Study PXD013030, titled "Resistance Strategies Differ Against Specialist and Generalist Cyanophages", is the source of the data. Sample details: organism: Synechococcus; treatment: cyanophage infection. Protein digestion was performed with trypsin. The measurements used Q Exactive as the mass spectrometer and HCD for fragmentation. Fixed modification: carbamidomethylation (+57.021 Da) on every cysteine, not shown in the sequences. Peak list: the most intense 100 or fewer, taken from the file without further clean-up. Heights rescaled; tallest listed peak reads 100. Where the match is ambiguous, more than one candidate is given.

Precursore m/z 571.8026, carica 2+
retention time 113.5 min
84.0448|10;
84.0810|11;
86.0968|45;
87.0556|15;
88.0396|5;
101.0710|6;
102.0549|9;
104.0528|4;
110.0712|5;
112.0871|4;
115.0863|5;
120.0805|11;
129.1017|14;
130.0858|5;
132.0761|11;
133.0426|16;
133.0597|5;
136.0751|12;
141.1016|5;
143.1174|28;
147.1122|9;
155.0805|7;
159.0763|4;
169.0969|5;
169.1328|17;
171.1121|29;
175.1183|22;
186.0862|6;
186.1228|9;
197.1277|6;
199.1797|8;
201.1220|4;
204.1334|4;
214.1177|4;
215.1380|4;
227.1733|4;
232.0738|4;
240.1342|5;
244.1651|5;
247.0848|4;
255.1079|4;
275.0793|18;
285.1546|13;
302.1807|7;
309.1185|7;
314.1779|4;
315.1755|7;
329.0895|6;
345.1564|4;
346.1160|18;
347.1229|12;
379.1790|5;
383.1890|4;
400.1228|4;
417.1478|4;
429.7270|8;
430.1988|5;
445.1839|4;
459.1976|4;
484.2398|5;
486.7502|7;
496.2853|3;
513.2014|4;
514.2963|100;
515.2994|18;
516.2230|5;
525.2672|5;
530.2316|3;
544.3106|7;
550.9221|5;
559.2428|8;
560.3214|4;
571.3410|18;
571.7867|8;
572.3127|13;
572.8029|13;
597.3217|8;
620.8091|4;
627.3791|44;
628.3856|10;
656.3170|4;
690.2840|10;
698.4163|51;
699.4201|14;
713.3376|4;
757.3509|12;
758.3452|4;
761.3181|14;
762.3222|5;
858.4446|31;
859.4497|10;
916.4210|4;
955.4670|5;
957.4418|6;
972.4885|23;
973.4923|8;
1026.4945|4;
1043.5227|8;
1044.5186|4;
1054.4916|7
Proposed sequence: VANCALPLER
How sure: near certain, 99%
Other contenders: none
PTMs: only the fixed ones; Elemental formula: C48H83N15O15S; Calculated monoisotopic mass: 1141.5914 Da; Precursor mass error: -0.6 ppm; Matched intensity: 58%; Backbone bonds with an ion: 7 of 9; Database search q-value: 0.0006; Observed mass: 1141.591 Da; Termini: one end was not made by the enzyme
Labelled peaks:
175.1183  y1
514.2963  y4
627.3791  y5
698.4163  y6
858.4446  y7
429.7270  y7^2+
972.4885  y8
486.7502  y8^2+
1043.5227  y9
171.1121  b2
285.1546  b3
445.1839  b4
516.2230  b5
496.2853  y4-H2O
955.4670  y8-NH3
1026.4945  y9-NH3
143.1174  a2
186.0862  internal-AN
232.0738  internal-CA
247.0848  internal-NC-CO
275.0793  internal-NC
345.1564  internal-CAL
346.1160  internal-ANC
459.1976  internal-NCAL
84.0448  imm. E-H2O
86.0968  imm. L/I
87.0556  imm. N
102.0549  imm. E
112.0871  imm. R-NH3
133.0426  imm. C(cam)
515.2994  y4 isotope
628.3856  y5 isotope
699.4201  y6 isotope
859.4497  y7 isotope
973.4923  y8 isotope
1044.5186  y9 isotope